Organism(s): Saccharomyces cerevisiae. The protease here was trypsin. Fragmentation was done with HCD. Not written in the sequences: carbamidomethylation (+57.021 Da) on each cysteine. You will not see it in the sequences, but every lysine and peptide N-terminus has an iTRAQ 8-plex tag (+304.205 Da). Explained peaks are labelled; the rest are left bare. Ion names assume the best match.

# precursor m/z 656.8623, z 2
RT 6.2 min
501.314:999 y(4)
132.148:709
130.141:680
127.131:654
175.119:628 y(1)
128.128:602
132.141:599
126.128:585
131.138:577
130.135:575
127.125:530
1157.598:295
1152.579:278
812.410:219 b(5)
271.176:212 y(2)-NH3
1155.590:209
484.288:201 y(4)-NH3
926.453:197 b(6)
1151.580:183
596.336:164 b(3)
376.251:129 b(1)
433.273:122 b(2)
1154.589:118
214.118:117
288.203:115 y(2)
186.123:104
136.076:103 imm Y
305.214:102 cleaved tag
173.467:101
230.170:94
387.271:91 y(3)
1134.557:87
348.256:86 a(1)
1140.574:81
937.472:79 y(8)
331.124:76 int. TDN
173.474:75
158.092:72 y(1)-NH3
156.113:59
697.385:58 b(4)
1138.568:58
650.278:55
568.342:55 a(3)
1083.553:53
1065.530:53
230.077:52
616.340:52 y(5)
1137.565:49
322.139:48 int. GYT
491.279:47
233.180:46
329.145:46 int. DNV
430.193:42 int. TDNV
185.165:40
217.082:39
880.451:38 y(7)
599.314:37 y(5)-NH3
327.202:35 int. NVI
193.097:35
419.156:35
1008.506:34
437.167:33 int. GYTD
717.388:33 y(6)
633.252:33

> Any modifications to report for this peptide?
No, none to report.

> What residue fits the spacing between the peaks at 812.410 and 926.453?
For a gap of 114.043, the match is asparagine (N), with residue mass 114.043.

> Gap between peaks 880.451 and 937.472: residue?
gap=57.021; residue=glycine (G); residue mass=57.021

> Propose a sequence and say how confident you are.
AGYTDNVIR
ID confidence: 0.99

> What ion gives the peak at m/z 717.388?
m/z: 717.388 | Ion: y(6) | Description: the last 6 residues (TDNVIR), charge 1+

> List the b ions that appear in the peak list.
b1, b2, b3, b4, b5 and b6.

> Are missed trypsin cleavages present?
No.

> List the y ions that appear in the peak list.
y1, y2, y3, y4, y5, y6, y7 and y8.